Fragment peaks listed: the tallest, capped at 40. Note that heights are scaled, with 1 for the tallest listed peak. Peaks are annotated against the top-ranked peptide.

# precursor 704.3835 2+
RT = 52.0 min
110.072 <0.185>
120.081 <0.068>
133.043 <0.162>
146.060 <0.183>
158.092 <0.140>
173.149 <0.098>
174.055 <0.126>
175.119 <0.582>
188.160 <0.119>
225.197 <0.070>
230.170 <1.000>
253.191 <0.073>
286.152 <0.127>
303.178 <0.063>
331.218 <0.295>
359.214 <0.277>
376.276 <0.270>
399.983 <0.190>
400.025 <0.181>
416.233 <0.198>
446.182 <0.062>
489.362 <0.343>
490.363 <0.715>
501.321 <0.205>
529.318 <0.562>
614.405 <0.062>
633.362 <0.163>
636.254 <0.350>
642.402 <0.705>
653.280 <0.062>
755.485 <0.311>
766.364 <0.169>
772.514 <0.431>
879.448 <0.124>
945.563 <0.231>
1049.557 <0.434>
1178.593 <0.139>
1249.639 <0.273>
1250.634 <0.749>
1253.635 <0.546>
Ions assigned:
ion	m/z
y1 +R	175.119
y2 +Q	303.178
y4 +W(kyn)C(cam)	653.280
y5 +L	766.364
y6 +L	879.448
y8 +GL	1049.557
b1 +(tmt)-E	359.214
b2 +G	416.233
b3 +L	529.318
b4 +L	642.402
b5 +L	755.485
b6 +W(kyn)	945.563
y1-17	158.092
y2-17	286.152
y3-17	446.182
y4-17	636.254
a1	331.218
a3	501.321
a4	614.405
imm C(cam)	133.043
whole tag	230.170
Assignment: (tmt)-EGLLLW(kyn)C(cam)QR
Estimated probability: 0.90
Other possibilities: nothing close
PTMs: a TMT 6/10/11-plex tag on the N-terminus, oxidation to kynurenine on W6 and carbamidomethylation on C7; Elemental formula: C59[13C]4H103N16[15N]O17S; Calculated monoisotopic mass: 1406.7543 Da; Share of listed intensity explained: 55%; Precursor neutral mass: 1406.752 Da

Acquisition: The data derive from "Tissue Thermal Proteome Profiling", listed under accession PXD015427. This one is from Rattus norvegicus. Enzyme used for proteolysis: trypsin. Instrument = Q Exactive; fragmentation = HCD.